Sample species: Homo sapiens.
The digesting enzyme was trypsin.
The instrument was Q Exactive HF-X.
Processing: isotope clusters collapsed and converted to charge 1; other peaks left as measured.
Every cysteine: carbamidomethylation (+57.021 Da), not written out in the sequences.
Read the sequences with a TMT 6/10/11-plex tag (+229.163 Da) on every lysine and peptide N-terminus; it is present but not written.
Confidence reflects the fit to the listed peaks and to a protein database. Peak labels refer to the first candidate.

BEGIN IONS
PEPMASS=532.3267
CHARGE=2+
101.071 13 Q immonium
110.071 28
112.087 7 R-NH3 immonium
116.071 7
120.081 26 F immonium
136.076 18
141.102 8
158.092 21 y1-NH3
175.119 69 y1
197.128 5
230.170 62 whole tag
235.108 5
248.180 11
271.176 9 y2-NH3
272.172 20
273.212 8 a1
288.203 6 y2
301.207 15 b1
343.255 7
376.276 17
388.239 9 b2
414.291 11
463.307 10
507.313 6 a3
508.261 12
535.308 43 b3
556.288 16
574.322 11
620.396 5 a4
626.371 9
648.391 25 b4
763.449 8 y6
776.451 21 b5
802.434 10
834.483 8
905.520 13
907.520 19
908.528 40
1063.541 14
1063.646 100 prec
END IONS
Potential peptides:
* ASFLQLR, probability 99%
PTMs: only the fixed ones
Precursor error: -0.0 ppm
Bond coverage: 6 of 6
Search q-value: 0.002
Source protein: Signal peptide peptidase-like 2B (SPPL2B, Q8TCT7)
Protein positions: 62-68